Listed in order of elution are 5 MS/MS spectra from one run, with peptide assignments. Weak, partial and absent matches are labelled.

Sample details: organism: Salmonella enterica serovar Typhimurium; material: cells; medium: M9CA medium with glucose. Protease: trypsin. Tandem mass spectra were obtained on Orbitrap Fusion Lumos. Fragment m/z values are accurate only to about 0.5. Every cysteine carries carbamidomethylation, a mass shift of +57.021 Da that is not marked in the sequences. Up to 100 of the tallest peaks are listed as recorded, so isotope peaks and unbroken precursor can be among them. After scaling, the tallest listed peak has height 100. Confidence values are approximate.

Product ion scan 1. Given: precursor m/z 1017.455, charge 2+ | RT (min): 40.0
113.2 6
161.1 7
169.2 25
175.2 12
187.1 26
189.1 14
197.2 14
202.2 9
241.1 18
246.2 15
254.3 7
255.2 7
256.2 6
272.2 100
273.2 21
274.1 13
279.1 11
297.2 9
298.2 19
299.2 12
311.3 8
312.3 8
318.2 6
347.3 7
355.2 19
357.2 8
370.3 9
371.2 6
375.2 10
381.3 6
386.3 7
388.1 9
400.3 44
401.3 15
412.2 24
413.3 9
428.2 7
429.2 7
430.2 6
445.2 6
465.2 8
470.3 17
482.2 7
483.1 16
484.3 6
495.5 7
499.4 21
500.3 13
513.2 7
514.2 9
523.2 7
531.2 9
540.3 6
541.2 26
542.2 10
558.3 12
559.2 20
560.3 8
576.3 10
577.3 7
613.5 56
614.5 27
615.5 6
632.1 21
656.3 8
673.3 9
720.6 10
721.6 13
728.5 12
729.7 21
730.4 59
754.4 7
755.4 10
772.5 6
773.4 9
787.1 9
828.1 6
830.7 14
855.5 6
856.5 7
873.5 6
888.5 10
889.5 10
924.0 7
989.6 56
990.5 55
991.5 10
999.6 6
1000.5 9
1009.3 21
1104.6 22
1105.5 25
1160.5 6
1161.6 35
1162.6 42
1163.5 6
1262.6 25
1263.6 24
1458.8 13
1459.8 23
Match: GMGESNPVTGNTCDNVKPR isolated at M+1 90%
Molecular formula: C80H133N27O31S2; Calculated mass: 2031.9102 Da; Residues the ladder does not order: G1-M2, S5-N6, G10-N11
Matched peaks: y2 (272.2), y5 (613.5), y8 (989.6), y3 (400.3), y5 iso1 (614.5), y13^2+ (729.7), y4 (499.4), b6-NH3 (559.2), b3 (246.2), y3 iso1 (401.3), b2 (189.1), y6 (728.5), b6-H2O (558.3), y1 (175.2), b6 (576.3), b8-NH3 (755.4), b4 (375.2), y7 (888.5), b7 (673.3), b6-NH3 iso1 (560.3), b4-H2O (357.2), b7-NH3 (656.3), a4 (347.3), y2-H2O (254.3), b8-H2O (754.4), b9-NH3 (856.5), a2 (161.1), b5-NH3 (445.2), b8 (772.5), b9 (873.5), y10 (1160.5), b9-H2O (855.5)

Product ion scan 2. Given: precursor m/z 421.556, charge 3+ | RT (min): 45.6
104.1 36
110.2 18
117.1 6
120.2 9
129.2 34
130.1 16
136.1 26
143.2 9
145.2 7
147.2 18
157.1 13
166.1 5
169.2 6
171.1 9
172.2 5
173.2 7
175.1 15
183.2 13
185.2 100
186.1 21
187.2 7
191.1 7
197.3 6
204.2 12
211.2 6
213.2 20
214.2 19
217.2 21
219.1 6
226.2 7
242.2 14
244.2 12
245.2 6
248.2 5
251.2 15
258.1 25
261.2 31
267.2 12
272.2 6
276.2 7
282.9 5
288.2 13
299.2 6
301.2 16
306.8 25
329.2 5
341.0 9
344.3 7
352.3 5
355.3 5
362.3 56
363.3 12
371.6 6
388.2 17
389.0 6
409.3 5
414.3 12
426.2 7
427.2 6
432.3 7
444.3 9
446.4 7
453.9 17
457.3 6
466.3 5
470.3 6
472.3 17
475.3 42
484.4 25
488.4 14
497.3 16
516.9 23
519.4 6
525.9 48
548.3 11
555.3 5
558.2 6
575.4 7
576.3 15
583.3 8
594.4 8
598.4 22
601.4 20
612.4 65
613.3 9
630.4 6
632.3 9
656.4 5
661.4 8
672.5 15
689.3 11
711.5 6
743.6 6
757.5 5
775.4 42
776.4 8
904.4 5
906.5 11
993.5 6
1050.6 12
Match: IVGSMYHLTGGK 99%
Molecular formula: C56H91N15O16S; Calculated mass: 1261.6489 Da; Residues the ladder does not order: none
Matched peaks: a2 (185.2), y6 (612.4), y4 (362.3), y10^2+ (525.9), y7 (775.4), y5 (475.3), immonium M (104.1), y1-H2O (129.2), y3 (261.2), immonium Y (136.1), y6^2+ (306.8), y10-H2O^2+ (516.9), b2 (213.2), y1 (147.2), immonium H (110.2), y8^2+ (453.9), y7^2+ (388.2), y9^2+ (497.3), b5 or y9-H2O^2+ (488.4), a3 (242.2), y2 (204.2), y10 (1050.6), y4 iso1 (363.3), y3-NH3 (244.2), y8 (906.5), y6 iso1 (613.3), y7 iso1 (776.4), y6-H2O (594.4), y11^2+ (575.4), b5-H2O (470.3), y9 (993.5)

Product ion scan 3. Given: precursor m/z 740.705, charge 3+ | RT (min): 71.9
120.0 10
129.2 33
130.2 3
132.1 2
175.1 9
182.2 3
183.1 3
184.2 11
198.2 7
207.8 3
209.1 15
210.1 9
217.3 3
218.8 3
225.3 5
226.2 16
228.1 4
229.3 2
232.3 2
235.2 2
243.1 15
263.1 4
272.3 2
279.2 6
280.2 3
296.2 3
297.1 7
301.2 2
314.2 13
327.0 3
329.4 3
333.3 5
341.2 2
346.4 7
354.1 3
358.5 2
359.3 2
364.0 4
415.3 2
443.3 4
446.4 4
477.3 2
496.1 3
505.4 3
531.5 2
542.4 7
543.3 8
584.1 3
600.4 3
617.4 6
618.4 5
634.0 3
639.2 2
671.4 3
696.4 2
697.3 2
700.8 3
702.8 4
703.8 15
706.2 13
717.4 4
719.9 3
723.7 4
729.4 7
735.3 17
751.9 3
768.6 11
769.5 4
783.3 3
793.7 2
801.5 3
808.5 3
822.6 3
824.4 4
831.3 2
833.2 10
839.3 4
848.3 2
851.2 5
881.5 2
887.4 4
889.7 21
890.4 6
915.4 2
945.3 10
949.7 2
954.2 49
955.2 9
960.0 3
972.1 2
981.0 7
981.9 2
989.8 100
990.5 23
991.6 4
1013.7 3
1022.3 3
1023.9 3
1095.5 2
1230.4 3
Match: NKAELEEYREELVSHFAR 99%
Molecular formula: C97H150N28O32; Calculated mass: 2219.0971 Da; Residues the ladder does not order: N1-K2, Y8-V13, S14-A17
Matched peaks: y16^2+ (989.8), y15^2+ (954.2), y14^2+ (889.7), b2-NH3 (226.2), b2 (243.1), y11^2+ (703.8), b3 (314.2), y12^2+ (768.6), y15-H2O^2+ or y15-NH3^2+ (945.3), immonium F (120.0), y13^2+ (833.2), y1 (175.1), y5 (617.4), b4 (443.3), b3-H2O (296.2)

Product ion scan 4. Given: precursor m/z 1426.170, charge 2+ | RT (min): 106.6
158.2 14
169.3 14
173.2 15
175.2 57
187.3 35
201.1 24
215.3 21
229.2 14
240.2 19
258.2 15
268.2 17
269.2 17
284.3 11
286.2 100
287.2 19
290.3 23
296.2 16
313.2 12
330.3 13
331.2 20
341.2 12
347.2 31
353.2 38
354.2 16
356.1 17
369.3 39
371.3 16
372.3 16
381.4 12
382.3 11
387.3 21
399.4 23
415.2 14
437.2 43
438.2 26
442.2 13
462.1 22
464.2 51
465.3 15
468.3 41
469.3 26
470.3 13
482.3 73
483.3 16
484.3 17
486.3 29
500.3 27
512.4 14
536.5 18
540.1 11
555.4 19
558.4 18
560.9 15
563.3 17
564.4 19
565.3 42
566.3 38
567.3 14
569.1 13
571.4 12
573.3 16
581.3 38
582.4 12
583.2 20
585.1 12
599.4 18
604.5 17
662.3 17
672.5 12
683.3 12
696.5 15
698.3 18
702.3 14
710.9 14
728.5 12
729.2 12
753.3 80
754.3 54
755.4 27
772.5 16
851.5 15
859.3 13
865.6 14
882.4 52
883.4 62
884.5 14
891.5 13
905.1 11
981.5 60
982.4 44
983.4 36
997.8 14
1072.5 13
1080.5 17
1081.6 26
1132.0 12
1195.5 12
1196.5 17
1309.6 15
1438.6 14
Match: EGVITVEDGTGLQDELDVVEGMQFDR 45% / EGVITVEEGSGLENELDVVEGMQFDR 45%
The fragments do not clearly separate these candidates.
Matched peaks (top candidate): b3 (286.2), y6 (753.3), b5-H2O (482.3), y8 (981.5), y1 (175.2), y7 (882.4), y8 iso1 (982.4), y3 (437.2), y4 (565.3), b6-H2O (581.3), b2 (187.3), b5 (500.3), y2 (290.3), b4 (399.4), b6 (599.4), b3-H2O (268.2), y9 (1080.5), a4 (371.3), b5-H2O iso1 (483.3), a3 (258.2), y5 (696.5), b7 (728.5), y10 (1195.5), b6-H2O iso1 (582.4), a6 (571.4)

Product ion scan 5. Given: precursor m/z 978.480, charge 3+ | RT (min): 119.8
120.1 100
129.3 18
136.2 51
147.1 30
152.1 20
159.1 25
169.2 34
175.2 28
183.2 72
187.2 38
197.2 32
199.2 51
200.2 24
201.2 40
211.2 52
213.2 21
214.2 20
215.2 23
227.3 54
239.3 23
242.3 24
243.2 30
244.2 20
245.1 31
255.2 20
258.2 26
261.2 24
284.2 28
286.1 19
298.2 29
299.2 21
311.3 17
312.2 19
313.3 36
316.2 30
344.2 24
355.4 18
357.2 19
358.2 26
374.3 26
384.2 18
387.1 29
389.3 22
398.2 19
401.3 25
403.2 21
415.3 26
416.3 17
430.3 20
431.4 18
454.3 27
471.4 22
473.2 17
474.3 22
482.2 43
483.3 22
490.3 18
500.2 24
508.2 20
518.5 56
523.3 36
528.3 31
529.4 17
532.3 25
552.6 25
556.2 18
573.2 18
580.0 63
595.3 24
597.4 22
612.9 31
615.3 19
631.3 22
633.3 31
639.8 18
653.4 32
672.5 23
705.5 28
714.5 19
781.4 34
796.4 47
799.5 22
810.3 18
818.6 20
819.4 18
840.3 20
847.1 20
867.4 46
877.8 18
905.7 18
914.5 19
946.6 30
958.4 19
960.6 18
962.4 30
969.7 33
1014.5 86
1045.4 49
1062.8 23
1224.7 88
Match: YPAVMESIATLEAEGFPIFAYDGSLGGK 90%
Molecular formula: C135H201N29O42S; Calculated mass: 2932.4205 Da; Residues the ladder does not order: Y1-A9, T10-F16, P17-I18, G23-S24
Matched peaks: immonium F (120.1), y12 (1224.7), y10 (1014.5), y6 (518.5), immonium Y (136.2), y8 (796.4), y9 (867.4), y12^2+ (612.9), y7 (633.3), y1 (147.1), b9 (962.4), b2-H2O or y3-H2O (243.2), y4 (374.3), y3 (261.2), a4 (403.2), y4-NH3 (357.2), y7-H2O (615.3), b18^2+ (960.6)